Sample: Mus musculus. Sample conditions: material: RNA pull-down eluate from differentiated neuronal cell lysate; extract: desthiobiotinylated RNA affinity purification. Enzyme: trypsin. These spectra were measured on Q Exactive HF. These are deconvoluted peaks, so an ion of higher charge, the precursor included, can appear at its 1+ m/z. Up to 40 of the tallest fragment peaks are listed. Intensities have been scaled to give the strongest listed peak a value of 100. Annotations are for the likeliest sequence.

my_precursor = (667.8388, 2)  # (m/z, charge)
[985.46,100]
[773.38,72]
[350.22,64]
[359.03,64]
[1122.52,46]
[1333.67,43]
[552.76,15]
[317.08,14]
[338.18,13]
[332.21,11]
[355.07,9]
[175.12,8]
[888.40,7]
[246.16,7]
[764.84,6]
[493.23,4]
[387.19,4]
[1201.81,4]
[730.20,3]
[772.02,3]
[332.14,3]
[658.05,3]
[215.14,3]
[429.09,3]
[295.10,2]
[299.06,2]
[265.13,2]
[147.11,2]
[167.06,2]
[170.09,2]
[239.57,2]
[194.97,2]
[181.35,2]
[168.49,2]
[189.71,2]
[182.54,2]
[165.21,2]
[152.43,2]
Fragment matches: 175.12 [y1] | 246.16 [y2] | 773.38 [y7] | 387.19 [y7 2+] | 888.40 [y8] | 985.46 [y9] | 493.23 [y9 2+] | 1122.52 [y10] | 350.22 [b3] | 552.76 [y10-H2O 2+] | 332.21 [b3-H2O]
Best hit: LVHPDPATEEAR [0.99]
Modified residues: none | Error: +0.3 ppm | Explained intensity: 63% | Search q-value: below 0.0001 | Taxon: Mus musculus | Neutral mass: 1333.663 Da